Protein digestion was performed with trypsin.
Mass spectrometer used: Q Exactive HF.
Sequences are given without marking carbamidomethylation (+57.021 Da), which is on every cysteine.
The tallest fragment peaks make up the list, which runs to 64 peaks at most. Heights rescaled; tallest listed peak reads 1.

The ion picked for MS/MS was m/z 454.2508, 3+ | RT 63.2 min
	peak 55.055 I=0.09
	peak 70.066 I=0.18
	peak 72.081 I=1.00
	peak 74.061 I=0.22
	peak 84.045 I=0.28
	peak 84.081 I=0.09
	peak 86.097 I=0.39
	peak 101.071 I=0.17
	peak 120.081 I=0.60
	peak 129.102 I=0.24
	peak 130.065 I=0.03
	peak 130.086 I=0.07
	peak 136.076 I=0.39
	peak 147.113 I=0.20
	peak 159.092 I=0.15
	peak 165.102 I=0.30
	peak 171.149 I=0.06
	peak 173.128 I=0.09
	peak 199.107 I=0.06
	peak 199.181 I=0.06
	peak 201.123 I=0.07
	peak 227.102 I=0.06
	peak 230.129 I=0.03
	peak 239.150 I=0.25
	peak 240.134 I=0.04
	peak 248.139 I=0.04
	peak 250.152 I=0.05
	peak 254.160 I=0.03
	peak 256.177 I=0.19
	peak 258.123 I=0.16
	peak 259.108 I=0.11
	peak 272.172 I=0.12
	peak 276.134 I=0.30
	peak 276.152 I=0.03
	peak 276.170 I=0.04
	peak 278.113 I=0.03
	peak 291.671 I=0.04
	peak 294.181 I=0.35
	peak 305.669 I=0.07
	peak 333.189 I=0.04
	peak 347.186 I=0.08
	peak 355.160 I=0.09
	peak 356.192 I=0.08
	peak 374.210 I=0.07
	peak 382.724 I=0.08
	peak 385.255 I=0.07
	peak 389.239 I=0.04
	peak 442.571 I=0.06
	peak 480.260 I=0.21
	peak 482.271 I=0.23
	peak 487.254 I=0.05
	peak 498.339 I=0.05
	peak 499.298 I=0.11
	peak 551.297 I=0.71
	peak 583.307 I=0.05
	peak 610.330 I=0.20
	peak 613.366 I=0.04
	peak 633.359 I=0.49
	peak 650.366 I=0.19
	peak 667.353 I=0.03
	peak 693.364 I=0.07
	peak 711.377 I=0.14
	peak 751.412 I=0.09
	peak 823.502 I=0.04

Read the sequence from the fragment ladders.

At charge 3+, a precursor m/z of 454.2508 gives a neutral mass of 1359.731 Da.

y series read C-terminus first; origin at water plus a proton (19.018):
y1 147.113: +128.095 = K
y2 294.181: +147.068 = F
y3 480.260: +186.079 = W
y4 551.297: +71.037 = A
y5 650.366: +99.069 = V
y6 751.412: +101.046 = T
Beyond the last y ion, up to the whole peptide (MH+): 609.33 = unidentified residues

b series, N-terminal end first, starting from the mass of a proton (1.007):
b2 256.177: +255.170 = maybe R + V; order not shown
b4 482.271: +226.094 = maybe E + P; order not shown
b5 610.330: +128.059 = Q
b6 711.377: +101.047 = T

The steps fix <255.170><226.094>QTVAWFK, where a mass stands for residues that they leave open.

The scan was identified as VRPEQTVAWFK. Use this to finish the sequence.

255.170 = VR (calculated 255.170)
226.094 = PE (calculated 226.095)
Its calculated mass is 1359.730 Da, and the precursor gives 1359.731.

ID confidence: 99%
Fragment matches: 70.066 [imm. P], 72.081 [imm. V], 74.061 [y1++], 84.045 [imm. E-H2O], 84.081 [imm. K-NH3], 101.071 [imm. Q], 120.081 [b2-NH3++], 129.102 [y1-H2O], 130.086 [y1-NH3], 147.113 [y1], 159.092 [imm. W], 173.128 [internal TV-CO], 199.107 [internal PE-CO], 201.123 [internal TV], 227.102 [internal PE], 230.129 [internal AW-CO], 239.150 [b2-NH3], 254.160 [internal RP], 256.177 [b2], 258.123 [internal AW], 276.152 [y4++], 276.170 [y2-H2O], 294.181 [y2], 305.669 [b5++], 347.186 [b6-H2O++], 355.160 [internal PEQ], 356.192 [b6++], 480.260 [y3], 482.271 [b4], 551.297 [y4], 610.330 [b5], 650.366 [y5], 693.364 [b6-H2O], 711.377 [b6], 751.412 [y6]
Looks chimeric with: YNEKPIDILPR, 3+, precursor 453.25. Ions: 272.172 [y2], 278.113 [b2], 385.255 [y3], 498.339 [y4], 613.366 [y5], 823.502 [y7]